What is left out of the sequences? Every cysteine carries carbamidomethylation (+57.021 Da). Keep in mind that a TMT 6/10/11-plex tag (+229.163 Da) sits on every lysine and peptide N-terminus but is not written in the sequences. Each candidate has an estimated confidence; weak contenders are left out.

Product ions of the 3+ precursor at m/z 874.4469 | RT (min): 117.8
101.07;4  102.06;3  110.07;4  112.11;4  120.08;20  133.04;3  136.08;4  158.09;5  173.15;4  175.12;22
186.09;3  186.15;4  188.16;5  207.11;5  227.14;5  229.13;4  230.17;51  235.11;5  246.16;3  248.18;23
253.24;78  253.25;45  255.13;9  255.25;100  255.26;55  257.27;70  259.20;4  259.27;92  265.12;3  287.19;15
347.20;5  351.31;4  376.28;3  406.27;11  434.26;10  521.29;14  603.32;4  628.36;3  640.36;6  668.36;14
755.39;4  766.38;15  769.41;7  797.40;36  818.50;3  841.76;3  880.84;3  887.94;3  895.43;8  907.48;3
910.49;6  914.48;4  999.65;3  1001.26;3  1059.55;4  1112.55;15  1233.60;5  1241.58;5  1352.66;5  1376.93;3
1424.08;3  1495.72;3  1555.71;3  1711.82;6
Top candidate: GFSFELSDEQKEYQQTAR, probability 0.99
Modifications: only the fixed ones
Formula: C110[13C]8H179N27[15N]2O38
Calculated monoisotopic mass: 2620.3175 Da
Precursor error: +0.5 ppm
Share of listed intensity explained: 34%
Precursor neutral mass: 2620.319 Da
Termini: one end was not made by the enzyme
Order not fixed by the main ion series: S7-D8, Q10-K11
Fragment matches: 230.17 cleaved tag; 797.40 b(5); 175.12 y(1); 120.08 imm(F); 1112.55 b(8); 766.38 y(6); 287.19 b(1); 521.29 b(3); 668.36 b(4); 406.27 a(2); 434.26 b(2); 895.43 y(7); 769.41 a(5); 910.49 b(6); 640.36 a(4); 158.09 y(1)-NH3; 347.20 y(3); 1241.58 b(9); 136.08 imm(Y); 101.07 imm(Q); 755.39 y(10)++; 229.13 y(2)-NH3; 259.20 a(1); 603.32 y(5); 102.06 imm(E); 246.16 y(2)

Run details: The sample originates from Mytilus galloprovincialis. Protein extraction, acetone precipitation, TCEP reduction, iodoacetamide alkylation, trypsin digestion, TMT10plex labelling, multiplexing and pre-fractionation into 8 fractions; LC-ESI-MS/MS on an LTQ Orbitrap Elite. The digest was prepared with trypsin. Instrument used: LTQ Orbitrap Elite.